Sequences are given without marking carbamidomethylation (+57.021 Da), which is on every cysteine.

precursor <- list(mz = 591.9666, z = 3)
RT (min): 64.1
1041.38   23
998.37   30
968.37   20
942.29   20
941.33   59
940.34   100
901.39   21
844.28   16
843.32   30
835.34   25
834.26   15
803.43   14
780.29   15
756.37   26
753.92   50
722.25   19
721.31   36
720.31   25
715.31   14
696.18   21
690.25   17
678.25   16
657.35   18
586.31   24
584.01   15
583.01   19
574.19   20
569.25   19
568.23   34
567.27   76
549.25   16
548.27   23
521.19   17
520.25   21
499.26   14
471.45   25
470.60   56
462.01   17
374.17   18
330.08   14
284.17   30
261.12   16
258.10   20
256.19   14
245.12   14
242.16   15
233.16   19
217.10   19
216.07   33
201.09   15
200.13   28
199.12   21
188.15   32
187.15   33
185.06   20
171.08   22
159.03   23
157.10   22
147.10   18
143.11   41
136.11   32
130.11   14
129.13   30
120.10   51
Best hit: NTLSVAFTPFEPGEHK (prob. 0.99)
Modified residues: none; Formula: C81H120N20O25; Share of listed intensity explained: 36%; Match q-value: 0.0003; Organism: Exaiptasia diaphana; Residues whose order the peaks leave open: N1-T2, L3-A6, F7-T8, P12-E14
Explained peaks:
1041.38   23 unknown
998.37   30 unknown
968.37   20 unknown
942.29   20 unknown
941.33   59 y8 M+1
940.34   100 y8
901.39   21 unknown
844.28   16 y7 M+1
843.32   30 y7
835.34   25 unknown
834.26   15 unknown
803.43   14 unknown
780.29   15 unknown
756.37   26 unknown
753.92   50 unknown
722.25   19 unknown
721.31   36 unknown
720.31   25 unknown
715.31   14 b7-H2O
696.18   21 y6
690.25   17 unknown
678.25   16 unknown
657.35   18 unknown
586.31   24 b6
584.01   15 unknown
583.01   19 unknown
574.19   20 unknown
569.25   19 unknown
568.23   34 y5 M+1
567.27   76 y5
549.25   16 unknown
548.27   23 unknown
521.19   17 unknown
520.25   21 unknown
499.26   14 unknown
471.45   25 unknown
470.60   56 y8++
462.01   17 unknown
374.17   18 unknown
330.08   14 unknown
284.17   30 y2
261.12   16 unknown
258.10   20 unknown
256.19   14 unknown
245.12   14 unknown
242.16   15 unknown
233.16   19 unknown
217.10   19 unknown
216.07   33 b2
201.09   15 unknown
200.13   28 unknown
199.12   21 unknown
188.15   32 unknown
187.15   33 unknown
185.06   20 unknown
171.08   22 unknown
159.03   23 unknown
157.10   22 unknown
147.10   18 y1
143.11   41 unknown
136.11   32 unknown
130.11   14 unknown
129.13   30 y1-H2O
120.10   51 immonium F

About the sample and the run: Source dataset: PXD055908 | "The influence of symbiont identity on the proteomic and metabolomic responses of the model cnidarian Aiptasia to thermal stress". The biological material was derived from Exaiptasia diaphana. Enzyme used for proteolysis: trypsin. Spectra were acquired by HCD fragmentation; the instrument was Orbitrap Fusion Lumos. Fragment tolerance: 0.5 m/z.